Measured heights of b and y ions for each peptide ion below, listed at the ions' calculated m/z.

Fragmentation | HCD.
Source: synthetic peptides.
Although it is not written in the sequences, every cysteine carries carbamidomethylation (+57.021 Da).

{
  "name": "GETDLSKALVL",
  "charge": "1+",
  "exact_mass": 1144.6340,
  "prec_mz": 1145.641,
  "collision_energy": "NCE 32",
  "msms": [[187.071,0.150,"b2"],[288.119,0.060,"b3"],[403.146,0.300,"b4"],[516.230,0.310,"b5"],[543.386,0.140,"y5"],[603.262,0.250,"b6"],[630.419,0.080,"y6"],[731.357,0.120,"b7"],[802.394,1.000,"b8"],[915.478,0.590,"b9"],[1014.547,0.280,"b10"]]
}

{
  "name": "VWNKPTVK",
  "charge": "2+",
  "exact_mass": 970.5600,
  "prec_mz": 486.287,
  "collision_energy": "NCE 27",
  "msms": [[147.113,0.360,"y1"],[246.181,0.080,"y2"],[286.155,0.320,"b2"],[436.753,0.720,"y7^2+"],[444.282,0.240,"y4"],[572.377,0.160,"y5"],[686.420,1.000,"y6"],[726.393,0.040,"b6"],[825.462,0.120,"b7"],[872.499,0.240,"y7"]]
}

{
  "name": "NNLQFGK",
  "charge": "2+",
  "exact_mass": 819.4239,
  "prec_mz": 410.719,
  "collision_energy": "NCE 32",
  "msms": [[147.113,0.300,"y1"],[204.134,0.620,"y2"],[229.093,0.290,"b2"],[342.177,0.100,"b3"],[351.203,1.000,"y3"],[479.261,0.290,"y4"],[592.345,0.240,"y5"]]
}

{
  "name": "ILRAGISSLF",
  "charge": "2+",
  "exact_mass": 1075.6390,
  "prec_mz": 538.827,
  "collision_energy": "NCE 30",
  "msms": [[166.086,0.730,"y1"],[227.175,0.100,"b2"],[279.170,0.200,"y2"],[312.713,0.010,"b6^2+"],[356.229,0.020,"b7^2+"],[366.202,0.010,"y3"],[383.277,0.050,"b3"],[399.745,0.090,"b8^2+"],[453.234,0.010,"y4"],[454.314,0.010,"b4"],[511.335,0.040,"b5"],[624.419,0.160,"b6"],[711.451,0.140,"b7"],[798.483,1.000,"b8"],[850.478,0.290,"y8"],[911.567,0.620,"b9"],[963.562,0.060,"y9"]]
}